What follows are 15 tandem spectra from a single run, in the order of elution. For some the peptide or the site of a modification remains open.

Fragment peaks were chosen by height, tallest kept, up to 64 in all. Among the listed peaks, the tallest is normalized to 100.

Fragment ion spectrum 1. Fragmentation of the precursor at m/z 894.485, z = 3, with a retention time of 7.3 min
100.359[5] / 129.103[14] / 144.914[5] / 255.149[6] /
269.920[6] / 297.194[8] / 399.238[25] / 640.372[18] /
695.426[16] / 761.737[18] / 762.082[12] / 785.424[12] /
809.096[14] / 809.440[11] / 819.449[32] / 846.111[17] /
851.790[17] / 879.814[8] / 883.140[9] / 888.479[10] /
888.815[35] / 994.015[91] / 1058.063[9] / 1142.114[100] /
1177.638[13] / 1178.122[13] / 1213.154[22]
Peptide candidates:
* KQAAPAKPHDQTEVRPVGGAAAGATPR	probable
Mods: none | Share of listed intensity explained: 76% | Bonds covered: 8 of 26
Identified fragments:
1142.114,y23^2
994.015,y20^2
888.815,p-NH3^3
819.449,y17^2
399.238,b4
1213.154,y25^2
640.372,y14^2
851.790,y26^3
695.426,b7
1177.638,y24^2
785.424,y24^3
888.479,p-H2O^3
1058.063,y21^2
297.194,internal-PAK
255.149,y2-NH3

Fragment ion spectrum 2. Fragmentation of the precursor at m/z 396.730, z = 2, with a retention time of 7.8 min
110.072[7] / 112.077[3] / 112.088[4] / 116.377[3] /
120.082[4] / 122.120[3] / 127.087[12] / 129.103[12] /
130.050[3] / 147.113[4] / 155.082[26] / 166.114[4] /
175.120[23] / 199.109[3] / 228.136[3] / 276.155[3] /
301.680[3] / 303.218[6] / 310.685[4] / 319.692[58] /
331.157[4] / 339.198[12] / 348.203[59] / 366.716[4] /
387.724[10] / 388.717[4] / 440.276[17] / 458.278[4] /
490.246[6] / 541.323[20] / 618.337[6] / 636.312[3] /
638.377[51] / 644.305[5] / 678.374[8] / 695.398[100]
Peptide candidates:
* PGPTHKR	confident
Mods: none | Share of listed intensity explained: 86% | Bonds covered: 6 of 6
Identified fragments:
695.398,y6
348.203,y6^2
319.692,y5^2
638.377,y5
155.082,b2
175.120,y1
541.323,y4
440.276,y3
127.087,a2
339.198,y6-H2O^2
387.724,p-H2O^2
678.374,y6-NH3
110.072,H immonium
490.246,b5
618.337,b6
303.218,y2
112.088,R-NH3 immonium
310.685,y5-H2O^2
199.109,internal-PT

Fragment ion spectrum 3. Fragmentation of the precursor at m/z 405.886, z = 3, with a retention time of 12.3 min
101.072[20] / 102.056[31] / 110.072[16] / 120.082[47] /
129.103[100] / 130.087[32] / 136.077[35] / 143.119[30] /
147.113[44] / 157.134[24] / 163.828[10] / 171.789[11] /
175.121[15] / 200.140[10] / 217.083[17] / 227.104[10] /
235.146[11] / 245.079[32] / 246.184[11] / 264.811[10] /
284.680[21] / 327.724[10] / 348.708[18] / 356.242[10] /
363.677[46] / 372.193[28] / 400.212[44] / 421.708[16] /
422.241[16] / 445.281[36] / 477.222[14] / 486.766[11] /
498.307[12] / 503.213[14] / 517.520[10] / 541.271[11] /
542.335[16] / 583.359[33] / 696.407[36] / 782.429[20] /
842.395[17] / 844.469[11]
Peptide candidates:
* KDEFAT[Dehydrated]PAQVK	probable
Mods: dehydration on T6 | Share of listed intensity explained: 55% | Bonds covered: 8 of 10
Identified fragments:
129.103,y1-H2O
120.082,F immonium
147.113,y1
400.212,p-NH3^3
445.281,y4
696.407,y7
130.087,y1-NH3
102.056,E immonium
101.072,Q immonium
348.708,y7^2
842.395,b8
421.708,b8^2
542.335,y5
422.241,y8^2
477.222,b9-NH3^2
503.213,b4-NH3
486.766,y9^2
246.184,y2
227.104,b2-NH3

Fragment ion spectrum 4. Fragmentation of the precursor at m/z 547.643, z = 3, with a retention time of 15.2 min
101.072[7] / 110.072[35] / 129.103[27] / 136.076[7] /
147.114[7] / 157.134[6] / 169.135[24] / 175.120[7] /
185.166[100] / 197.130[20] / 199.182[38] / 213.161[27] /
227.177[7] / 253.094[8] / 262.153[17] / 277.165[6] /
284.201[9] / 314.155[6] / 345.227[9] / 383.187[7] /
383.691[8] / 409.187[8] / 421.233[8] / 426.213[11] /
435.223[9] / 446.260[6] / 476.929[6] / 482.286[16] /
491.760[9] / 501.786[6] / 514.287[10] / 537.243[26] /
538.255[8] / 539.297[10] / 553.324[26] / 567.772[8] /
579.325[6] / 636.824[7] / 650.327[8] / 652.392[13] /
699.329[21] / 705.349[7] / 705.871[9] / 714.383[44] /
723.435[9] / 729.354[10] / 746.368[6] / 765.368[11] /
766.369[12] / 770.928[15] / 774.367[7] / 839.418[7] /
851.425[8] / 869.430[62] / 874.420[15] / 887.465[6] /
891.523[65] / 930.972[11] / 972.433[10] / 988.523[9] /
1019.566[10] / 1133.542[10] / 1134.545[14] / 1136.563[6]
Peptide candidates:
* VLGVDHQPAAVAHGLR selected as M+1	confident
Mods: none | Share of listed intensity explained: 45% | Bonds covered: 9 of 15
Identified fragments:
185.166,a2
891.523,y9
714.383,y14^2
110.072,H immonium
213.161,b2
553.324,y5
482.286,y4
770.928,y15^2
652.392,y6
514.287,y15^3
723.435,y7
988.523,b10
345.227,y3
705.871,y14-NH3^2
253.094,internal-DH
409.187,internal-GVDH
101.072,Q immonium
175.120,y1
501.786,y10-NH3^2
277.165,y5^2
446.260,y9^2

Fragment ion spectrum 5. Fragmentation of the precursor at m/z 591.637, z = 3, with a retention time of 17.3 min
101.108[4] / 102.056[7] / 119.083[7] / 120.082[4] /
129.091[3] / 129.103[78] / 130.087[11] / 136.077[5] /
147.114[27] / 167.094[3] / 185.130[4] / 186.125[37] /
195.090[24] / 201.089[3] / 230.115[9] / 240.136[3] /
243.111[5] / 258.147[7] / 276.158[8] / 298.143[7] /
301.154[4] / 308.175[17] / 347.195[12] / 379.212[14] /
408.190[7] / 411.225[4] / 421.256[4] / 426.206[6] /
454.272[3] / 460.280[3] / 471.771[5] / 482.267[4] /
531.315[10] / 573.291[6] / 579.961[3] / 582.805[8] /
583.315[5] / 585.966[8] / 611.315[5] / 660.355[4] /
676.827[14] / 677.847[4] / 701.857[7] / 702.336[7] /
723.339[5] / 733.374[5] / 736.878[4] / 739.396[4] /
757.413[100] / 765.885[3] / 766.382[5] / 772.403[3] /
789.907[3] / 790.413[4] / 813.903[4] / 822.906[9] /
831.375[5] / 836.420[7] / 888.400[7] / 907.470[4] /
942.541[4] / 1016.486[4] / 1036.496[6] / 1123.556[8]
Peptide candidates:
* KNQAMEEGKPEAIAEK	confident
Mods: none | Share of listed intensity explained: 69% | Bonds covered: 14 of 15
Identified fragments:
757.413,y7
129.103,y1-H2O
186.125,internal-GK
147.114,y1
379.212,y7^2
347.195,y3
130.087,y1-NH3
531.315,y5
822.906,y15^2
585.966,p-NH3^3
276.158,y2
258.147,y2-H2O
298.143,internal-PEA
888.400,b8
701.857,y13^2
102.056,E immonium
702.336,b6
573.291,b5
766.382,y14^2 M+1
471.771,y9^2
831.375,b7
243.111,internal-NQ
101.108,a1
739.396,y7-H2O
942.541,y9
813.903,b15^2
482.267,internal-PEAIA
660.355,y6
411.225,internal-PEAI
1016.486,b9
185.130,internal-AI
765.885,y14^2
460.280,y4
201.089,internal-EA

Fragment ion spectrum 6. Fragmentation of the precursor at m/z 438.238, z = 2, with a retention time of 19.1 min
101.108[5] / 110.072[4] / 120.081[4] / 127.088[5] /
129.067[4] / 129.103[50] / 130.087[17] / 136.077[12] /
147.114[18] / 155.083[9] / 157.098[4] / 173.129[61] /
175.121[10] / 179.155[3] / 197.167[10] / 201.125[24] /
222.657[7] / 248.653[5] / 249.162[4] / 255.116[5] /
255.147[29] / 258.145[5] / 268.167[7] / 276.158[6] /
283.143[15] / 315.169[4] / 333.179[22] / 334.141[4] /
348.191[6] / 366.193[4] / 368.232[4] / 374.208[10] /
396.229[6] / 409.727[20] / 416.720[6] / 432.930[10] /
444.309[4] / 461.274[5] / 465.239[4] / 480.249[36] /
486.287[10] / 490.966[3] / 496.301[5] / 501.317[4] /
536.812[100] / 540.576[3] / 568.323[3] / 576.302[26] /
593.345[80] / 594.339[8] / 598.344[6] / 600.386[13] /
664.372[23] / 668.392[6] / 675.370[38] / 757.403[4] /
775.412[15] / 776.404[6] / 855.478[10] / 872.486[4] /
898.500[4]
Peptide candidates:
* GAT[Dehydrated]ALFGEK	probable
Mods: dehydration on T3 | Share of listed intensity explained: 38% | Bonds covered: 8 of 8
Identified fragments:
129.103,y1-H2O
480.249,y4
255.147,a4
576.302,y5-NH3
664.372,y6
333.179,y3
409.727,y8^2
147.114,y1
130.087,y1-NH3
283.143,b4
374.208,y7^2
268.167,internal-T[Dehydrated]AL
396.229,b5
276.158,y2
101.108,K immonium
258.145,y2-H2O
334.141,internal-FGE
120.081,F immonium
315.169,y3-H2O
368.232,a5
129.067,b2

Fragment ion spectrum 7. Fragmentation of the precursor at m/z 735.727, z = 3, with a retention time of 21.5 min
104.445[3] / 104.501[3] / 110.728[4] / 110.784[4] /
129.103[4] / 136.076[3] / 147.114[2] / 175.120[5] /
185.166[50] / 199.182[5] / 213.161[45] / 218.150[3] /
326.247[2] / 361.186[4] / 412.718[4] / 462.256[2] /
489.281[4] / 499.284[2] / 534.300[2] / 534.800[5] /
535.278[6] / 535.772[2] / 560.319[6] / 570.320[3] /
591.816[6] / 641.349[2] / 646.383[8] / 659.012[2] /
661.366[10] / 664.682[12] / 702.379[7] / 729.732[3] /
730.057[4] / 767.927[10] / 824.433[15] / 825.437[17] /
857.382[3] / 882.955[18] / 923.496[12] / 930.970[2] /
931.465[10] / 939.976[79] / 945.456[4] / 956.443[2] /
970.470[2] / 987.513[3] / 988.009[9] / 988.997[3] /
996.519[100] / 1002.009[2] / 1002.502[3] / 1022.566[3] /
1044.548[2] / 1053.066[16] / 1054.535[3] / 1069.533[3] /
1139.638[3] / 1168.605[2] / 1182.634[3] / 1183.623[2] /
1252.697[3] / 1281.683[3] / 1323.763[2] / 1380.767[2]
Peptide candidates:
* VLINDDQDRIVVYTAKGER selected as M+1	probable
Mods: none | Share of listed intensity explained: 85% | Bonds covered: 16 of 18
Identified fragments:
996.519,y17^2
939.976,y16^2
185.166,a2
213.161,b2
882.955,y15^2
825.437,y14^2
1053.066,y18^2
824.433,y7
923.496,y8
664.682,y17^3
767.927,y13^2
661.366,y6
931.465,y16-NH3^2
988.009,y17-NH3^2
646.383,y11^2
702.379,y18^3
560.319,y5
535.278,b9^2
591.816,b10^2
175.120,y1
361.186,y3
412.718,y7^2
489.281,y4
729.732,p-NH3^3
1069.533,b9
136.076,Y immonium
1281.683,b11
987.513,y17-H2O^2
1182.634,b10
1022.566,y9
326.247,b3
462.256,y8^2
641.349,b11^2
1380.767,b12
1044.548,y18-NH3^2
930.970,y16-H2O^2

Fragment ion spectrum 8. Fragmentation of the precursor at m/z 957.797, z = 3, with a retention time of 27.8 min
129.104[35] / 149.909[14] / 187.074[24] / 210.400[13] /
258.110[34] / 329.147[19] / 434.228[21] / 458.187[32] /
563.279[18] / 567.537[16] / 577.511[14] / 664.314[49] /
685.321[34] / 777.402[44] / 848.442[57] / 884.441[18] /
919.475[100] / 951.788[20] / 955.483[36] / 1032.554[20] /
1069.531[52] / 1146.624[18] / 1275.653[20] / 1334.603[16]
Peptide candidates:
* DAAAEQVKAANPDANEENLAALTEDATK selected as M+1	possible
* DAAAEQVKAANPDAN[Deamidated]EENLAALTEDATK	unlikely
Deamidation and a 13C precursor both add about 1 Da.
Identified fragments, taking the likeliest candidate:
919.475,y9
848.442,y8
1069.531,b11
664.314,y6
777.402,y7
955.483,b10
129.104,y1-H2O
258.110,b3
685.321,b7
458.187,b5
187.074,b2
434.228,y4
951.788,p-NH3^3
1032.554,y10
1275.653,y12
329.147,b4
884.441,b9

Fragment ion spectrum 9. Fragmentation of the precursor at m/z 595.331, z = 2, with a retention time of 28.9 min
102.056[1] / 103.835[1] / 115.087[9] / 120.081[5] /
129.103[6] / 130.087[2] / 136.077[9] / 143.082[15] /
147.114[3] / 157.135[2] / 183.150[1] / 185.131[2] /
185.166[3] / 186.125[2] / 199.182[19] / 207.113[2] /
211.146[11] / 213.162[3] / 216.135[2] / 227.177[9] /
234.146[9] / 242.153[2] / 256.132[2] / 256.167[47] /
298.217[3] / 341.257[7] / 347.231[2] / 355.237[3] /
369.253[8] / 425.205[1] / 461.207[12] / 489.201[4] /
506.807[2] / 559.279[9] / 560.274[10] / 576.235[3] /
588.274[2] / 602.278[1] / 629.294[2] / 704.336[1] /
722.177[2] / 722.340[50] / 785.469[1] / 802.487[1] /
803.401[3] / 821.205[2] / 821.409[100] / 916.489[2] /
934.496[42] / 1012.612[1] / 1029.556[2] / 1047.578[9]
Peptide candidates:
* AALIVYD[Dehydrated]DLSK	possible
* AALIVYDD[Dehydrated]LSK	possible
Same sequence; the site is what is uncertain.
Identified fragments, taking the likeliest candidate:
821.409,y7
722.340,y6
256.167,b3
934.496,y8
199.182,internal-LI-CO
143.082,b2
136.077,Y immonium
115.087,a2
1047.578,y9
559.279,y5
227.177,internal-LI
234.146,y2
369.253,b4
341.257,a4
129.103,y1-H2O
489.201,internal-YD[Dehydrated]DL
185.166,internal-IV-CO
213.162,internal-IV
147.114,y1
298.217,internal-ALI
803.401,y7-H2O
185.131,internal-AL
130.087,y1-NH3
347.231,y3
157.135,internal-AL-CO
916.489,y8-H2O
216.135,y2-H2O
704.336,y6-H2O

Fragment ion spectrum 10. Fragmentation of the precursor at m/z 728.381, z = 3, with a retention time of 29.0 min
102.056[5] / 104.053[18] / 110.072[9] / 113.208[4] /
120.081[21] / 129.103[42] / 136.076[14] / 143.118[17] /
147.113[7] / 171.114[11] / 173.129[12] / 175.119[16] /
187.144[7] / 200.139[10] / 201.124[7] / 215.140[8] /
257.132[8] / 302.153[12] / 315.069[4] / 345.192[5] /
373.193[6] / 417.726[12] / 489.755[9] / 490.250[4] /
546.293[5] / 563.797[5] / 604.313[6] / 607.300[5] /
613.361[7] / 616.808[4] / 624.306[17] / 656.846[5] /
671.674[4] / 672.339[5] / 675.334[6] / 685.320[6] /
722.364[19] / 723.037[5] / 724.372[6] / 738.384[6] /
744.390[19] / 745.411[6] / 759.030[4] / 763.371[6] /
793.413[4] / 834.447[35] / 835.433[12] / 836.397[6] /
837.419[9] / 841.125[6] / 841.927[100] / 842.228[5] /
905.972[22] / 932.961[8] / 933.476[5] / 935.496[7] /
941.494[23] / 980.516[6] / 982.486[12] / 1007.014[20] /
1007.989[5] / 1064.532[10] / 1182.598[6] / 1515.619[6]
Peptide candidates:
* GLMAKPSGEIIETPITSNFR, carrying a sodium ion in place of a proton (+21.982 Da) at an undetermined site	possible
Identified fragments:
841.927,y15^2
834.447,y7
941.494,y17^2
905.972,y16^2
120.081,F immonium
1007.014,y18^2
722.364,p-H2O^3
104.053,M immonium
624.306,y5
143.118,a2
175.119,y1
302.153,b3
417.726,y7^2
171.114,b2
200.139,internal-AK
1064.532,y9
215.140,internal-IT
932.961,y17-NH3^2
187.144,internal-IT-CO
935.496,y8
675.334,b13^2
724.372,b8-H2O
373.193,b4
102.056,E immonium
671.674,y18^3

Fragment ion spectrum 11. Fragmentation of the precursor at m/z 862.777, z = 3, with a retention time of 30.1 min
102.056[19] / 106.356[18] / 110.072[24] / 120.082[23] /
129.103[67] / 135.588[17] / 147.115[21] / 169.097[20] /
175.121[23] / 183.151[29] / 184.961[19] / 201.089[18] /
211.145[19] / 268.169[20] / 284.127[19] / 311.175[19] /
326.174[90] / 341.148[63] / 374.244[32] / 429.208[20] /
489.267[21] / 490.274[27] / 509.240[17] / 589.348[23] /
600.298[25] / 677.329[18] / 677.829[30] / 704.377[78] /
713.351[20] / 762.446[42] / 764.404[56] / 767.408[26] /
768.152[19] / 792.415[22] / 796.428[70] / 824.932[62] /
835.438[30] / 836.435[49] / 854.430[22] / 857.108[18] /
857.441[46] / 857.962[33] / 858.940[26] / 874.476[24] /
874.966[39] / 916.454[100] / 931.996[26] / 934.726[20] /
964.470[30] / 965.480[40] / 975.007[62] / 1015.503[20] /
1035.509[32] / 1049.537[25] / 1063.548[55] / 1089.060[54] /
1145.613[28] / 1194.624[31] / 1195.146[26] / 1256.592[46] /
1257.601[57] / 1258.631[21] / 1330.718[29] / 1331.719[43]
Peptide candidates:
* RGYLVDPDPQDPAVVEAFQN[Deamidated]GAVK	probable
Mods: deamidation on N20 | Share of listed intensity explained: 48% | Bonds covered: 13 of 23
Identified fragments:
916.454,b8
704.377,b6
129.103,y1-H2O
341.148,internal-DPQ
1257.601,b11 M+1
764.404,y7
1063.548,y10
857.441,p-NH3^3 M+1
1256.592,b11
1331.719,y13 M+1
374.244,y4
677.829,b12^2 M+1
835.438,y8
964.470,y9
1330.718,y13
490.274,b4
1049.537,b19^2
600.298,y6-NH3
120.082,F immonium
589.348,b5
489.267,y5
147.115,y1
268.169,internal-PAV
102.056,E immonium
284.127,internal-DPA
677.329,b12^2
857.108,p-NH3^3
509.240,internal-PQDPA

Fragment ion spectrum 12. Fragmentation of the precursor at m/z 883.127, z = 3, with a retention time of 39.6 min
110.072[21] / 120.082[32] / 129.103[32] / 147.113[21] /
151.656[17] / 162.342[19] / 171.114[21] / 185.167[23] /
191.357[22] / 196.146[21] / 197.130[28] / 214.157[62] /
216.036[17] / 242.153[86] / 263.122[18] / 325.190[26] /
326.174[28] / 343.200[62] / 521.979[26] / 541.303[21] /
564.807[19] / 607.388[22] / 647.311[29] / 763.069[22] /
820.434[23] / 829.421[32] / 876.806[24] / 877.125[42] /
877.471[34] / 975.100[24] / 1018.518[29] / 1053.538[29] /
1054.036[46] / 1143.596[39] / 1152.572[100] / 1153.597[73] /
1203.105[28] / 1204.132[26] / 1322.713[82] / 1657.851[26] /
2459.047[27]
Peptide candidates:
* QLTPTATFEPHTPEAFEAALTFVK selected as M+1	probable
Mods: none | Share of listed intensity explained: 67% | Bonds covered: 8 of 23
Identified fragments:
1152.572,y21^2
242.153,b2
1322.713,y12
343.200,b3
214.157,a2
1054.036,y19^2 M+1
877.125,p-NH3^3
1143.596,y21-H2O^2
120.082,F immonium
129.103,y1-H2O
829.421,y15^2
1053.538,y19^2
647.311,internal-PTATFE
1203.105,y22^2
326.174,b3-NH3
197.130,y3^2
325.190,b3-H2O
1657.851,y15
820.434,y15-H2O^2
607.388,y5
110.072,H immonium
541.303,b5
147.113,y1

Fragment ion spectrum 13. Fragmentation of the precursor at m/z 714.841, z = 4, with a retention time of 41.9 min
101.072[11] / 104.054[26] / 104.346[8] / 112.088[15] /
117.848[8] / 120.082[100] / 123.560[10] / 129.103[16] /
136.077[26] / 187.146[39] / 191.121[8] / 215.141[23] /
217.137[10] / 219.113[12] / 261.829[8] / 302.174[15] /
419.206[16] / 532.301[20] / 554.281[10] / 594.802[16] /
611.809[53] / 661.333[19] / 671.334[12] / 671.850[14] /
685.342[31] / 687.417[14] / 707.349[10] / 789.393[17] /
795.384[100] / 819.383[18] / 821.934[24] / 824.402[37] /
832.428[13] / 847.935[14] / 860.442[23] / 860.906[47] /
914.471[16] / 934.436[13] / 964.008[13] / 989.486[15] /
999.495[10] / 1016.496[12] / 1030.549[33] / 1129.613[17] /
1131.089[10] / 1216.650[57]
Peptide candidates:
* MIIGRDHAGVGDFYGMFEAQEIFD[Dehydrated]R	possible
Identified fragments:
120.082,F immonium
795.384,b15^2
611.809,b12^2
860.906,b16^2
685.342,b13^2
136.077,Y immonium
104.054,M immonium
661.333,y5
789.393,y6
419.206,y3
112.088,R-NH3 immonium
934.436,b17^2
101.072,Q immonium
217.137,a2

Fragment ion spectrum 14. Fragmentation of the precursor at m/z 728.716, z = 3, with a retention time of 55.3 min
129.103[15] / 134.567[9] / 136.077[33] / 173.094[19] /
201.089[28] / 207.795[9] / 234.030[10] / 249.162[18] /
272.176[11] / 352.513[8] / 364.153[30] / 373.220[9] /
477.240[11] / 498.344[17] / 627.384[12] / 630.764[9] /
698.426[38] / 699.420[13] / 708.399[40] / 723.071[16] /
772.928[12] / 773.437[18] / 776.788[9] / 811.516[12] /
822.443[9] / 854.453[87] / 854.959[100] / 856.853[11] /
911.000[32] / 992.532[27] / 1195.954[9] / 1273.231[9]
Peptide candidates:
* AEYIYEPSVEGLLAELLPR with a sodium ion in place of a proton (+21.982 Da) (unlocalised)	probable
Identified fragments:
854.959,y15^2 M+1
854.453,y15^2
708.399,y13^2
698.426,y6
136.077,Y immonium
911.000,y16^2
364.153,b3
201.089,b2
992.532,y17^2
173.094,a2
498.344,y4
811.516,y7
772.928,y14^2
627.384,y5
477.240,b4
272.176,y2

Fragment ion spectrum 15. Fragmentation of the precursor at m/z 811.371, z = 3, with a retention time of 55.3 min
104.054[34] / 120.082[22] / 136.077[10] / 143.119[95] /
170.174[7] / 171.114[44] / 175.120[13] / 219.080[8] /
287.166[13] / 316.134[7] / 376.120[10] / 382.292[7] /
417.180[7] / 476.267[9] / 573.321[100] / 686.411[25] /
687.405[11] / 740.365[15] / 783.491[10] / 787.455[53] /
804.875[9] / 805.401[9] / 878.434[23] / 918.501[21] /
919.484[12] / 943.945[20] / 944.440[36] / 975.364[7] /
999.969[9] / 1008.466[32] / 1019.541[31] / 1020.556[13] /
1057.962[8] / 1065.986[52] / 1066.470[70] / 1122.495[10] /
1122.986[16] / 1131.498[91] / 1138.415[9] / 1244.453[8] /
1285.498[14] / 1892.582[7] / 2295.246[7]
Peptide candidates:
* AVMDEMFEYFQTMTLPAMVR plus a sodium ion in place of a proton (+21.982 Da), site not determined	probable
Identified fragments:
573.321,y5
143.119,a2
1131.498,y18^2
787.455,y7
1065.986,y17^2
171.114,b2
944.440,y15^2 M+1
104.054,M immonium
1008.466,y16^2
1019.541,y9
686.411,y6
878.434,y14^2
120.082,F immonium
918.501,y8
943.945,y15^2
1122.986,y18-NH3^2
1285.498,b10
175.120,y1
287.166,y5^2
1122.495,y18-H2O^2
136.077,Y immonium
376.120,internal-MDE
476.267,y4
1138.415,b9
804.875,y13^2
999.969,y16-NH3^2
417.180,b4
975.364,b8

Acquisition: The protease used was trypsin. Acquired on Orbitrap Exploris 480 with HCD.